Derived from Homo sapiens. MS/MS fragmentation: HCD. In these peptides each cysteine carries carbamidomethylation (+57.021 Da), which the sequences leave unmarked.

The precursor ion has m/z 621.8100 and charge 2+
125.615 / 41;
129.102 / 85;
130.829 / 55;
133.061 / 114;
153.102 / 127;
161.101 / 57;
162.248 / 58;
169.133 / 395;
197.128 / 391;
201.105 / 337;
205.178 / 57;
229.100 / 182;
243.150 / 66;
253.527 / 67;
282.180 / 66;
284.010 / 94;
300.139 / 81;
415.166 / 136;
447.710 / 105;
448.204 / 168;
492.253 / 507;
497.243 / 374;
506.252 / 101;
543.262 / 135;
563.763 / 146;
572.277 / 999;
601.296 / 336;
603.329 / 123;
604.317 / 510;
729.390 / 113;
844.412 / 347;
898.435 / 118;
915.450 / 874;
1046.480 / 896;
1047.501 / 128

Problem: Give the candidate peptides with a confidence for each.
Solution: VPMADKPGNTVN, very strong

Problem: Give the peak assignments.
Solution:
* 572.277 = y11(2+)
* 1046.480 = y10
* 915.450 = y9
* 169.133 = a2
* 197.128 = b2
* 497.243 = b10-H2O(2+)
* 844.412 = y8
* 201.105 = internal-PM-CO
* 601.296 = y6
* 229.100 = internal-PM
* 563.763 = y11-NH3(2+)
* 415.166 = internal-PMAD
* 543.262 = internal-PMADK
* 898.435 = y9-NH3
* 133.061 = y1
* 729.390 = y7
* 506.252 = b10(2+)
* 300.139 = internal-PMA

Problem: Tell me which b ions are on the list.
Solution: b2 and b10.

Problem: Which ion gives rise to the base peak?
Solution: m/z 572.277 represents y11(2+), namely the last 11 residues (PMADKPGNTVN), charge 2+.

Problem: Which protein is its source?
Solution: Eukaryotic translation initiation factor 4 gamma 3 (EIF4G3, O43432), residues 821 to 832.

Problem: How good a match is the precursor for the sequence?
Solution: Using the theoretical m/z of 621.8110, one obtains an error of -1.6 ppm.